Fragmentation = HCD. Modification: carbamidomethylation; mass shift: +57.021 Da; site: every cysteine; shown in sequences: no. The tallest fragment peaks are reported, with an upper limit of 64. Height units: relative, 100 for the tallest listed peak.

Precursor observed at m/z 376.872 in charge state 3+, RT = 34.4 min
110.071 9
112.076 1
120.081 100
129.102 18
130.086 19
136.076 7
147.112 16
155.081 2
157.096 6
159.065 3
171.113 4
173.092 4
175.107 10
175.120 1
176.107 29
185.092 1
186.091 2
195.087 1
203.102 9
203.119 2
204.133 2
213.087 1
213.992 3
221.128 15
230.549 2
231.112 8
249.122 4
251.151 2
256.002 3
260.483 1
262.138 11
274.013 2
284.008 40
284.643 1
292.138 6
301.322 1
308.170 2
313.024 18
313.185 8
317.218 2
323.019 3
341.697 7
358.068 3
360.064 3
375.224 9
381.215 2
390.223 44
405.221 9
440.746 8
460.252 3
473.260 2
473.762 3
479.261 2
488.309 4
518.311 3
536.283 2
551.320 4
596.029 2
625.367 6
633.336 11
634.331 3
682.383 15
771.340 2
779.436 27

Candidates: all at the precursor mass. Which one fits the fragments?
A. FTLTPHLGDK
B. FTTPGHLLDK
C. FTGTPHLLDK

Option B. b and y ions with a match: 4 for A, 12 for B and 8 for C.

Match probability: 0.99
Matched peaks: 110.071 -> H immonium | 120.081 -> F immonium | 129.102 -> y1-H2O | 130.086 -> y1-NH3 | 147.112 -> y1 | 155.081 -> int(PG) | 175.107 -> int(TT-CO) | 185.092 -> int(TT-H2O) | 195.087 -> int(GH) | 203.102 -> int(TT) | 221.128 -> a2 | 231.112 -> b2-H2O | 249.122 -> b2 | 251.151 -> int(HL) | 260.483 -> y7+++ | 262.138 -> y2 | 292.138 -> int(PGH) | 308.170 -> int(GHL) | 313.185 -> y5++ | 341.697 -> y6++ | 375.224 -> y3 | 381.215 -> y7-H2O++ | 390.223 -> y7++ | 405.221 -> int(PGHL) | 440.746 -> y8++ | 479.261 -> int(HLLD) | 488.309 -> y4 | 625.367 -> y5 | 633.336 -> int(PGHLLD) | 682.383 -> y6 | 779.436 -> y7